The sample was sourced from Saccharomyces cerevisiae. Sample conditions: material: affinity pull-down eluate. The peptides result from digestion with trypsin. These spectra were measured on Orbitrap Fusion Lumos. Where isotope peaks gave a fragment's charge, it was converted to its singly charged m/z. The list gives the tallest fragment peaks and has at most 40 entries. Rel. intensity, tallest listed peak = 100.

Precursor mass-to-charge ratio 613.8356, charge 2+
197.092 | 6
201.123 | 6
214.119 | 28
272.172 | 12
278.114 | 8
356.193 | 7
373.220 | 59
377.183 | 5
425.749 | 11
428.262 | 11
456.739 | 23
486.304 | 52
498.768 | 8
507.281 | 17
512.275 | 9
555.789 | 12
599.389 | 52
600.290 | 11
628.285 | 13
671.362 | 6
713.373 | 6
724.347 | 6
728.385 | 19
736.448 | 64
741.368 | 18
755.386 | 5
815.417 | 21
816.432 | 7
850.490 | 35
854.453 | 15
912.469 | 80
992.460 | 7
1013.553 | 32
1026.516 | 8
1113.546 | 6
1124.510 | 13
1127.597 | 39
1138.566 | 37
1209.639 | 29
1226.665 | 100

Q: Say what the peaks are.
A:
1226.665,parent
736.448,y6
373.220,y3
599.389,y5
486.304,y4
1127.597,y9
850.490,y7
1013.553,y8
214.119,b2
741.368,b6
507.281,y8^2
854.453,b7
628.285,b5
555.789,y9-NH3^2
600.290,a5
425.749,y7^2
498.768,y8-NH3^2
278.114,internal NY
356.193,y3-NH3
724.347,b6-NH3
197.092,b2-NH3
713.373,a6
377.183,b3

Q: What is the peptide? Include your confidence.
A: VNYNHLLPTR
Probability: 0.99
Other contenders: none found

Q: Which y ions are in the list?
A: y3, y4, y5, y6, y7, y8 and y9.

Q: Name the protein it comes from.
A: Large ribosomal subunit protein eL27A (RPL27A, P0C2H6), residues 75 to 84 (other genes whose proteins hold it: 1).

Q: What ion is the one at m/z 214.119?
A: m/z 214.119 is assigned as b2, that is, the first 2 residues (VN), charge 1+.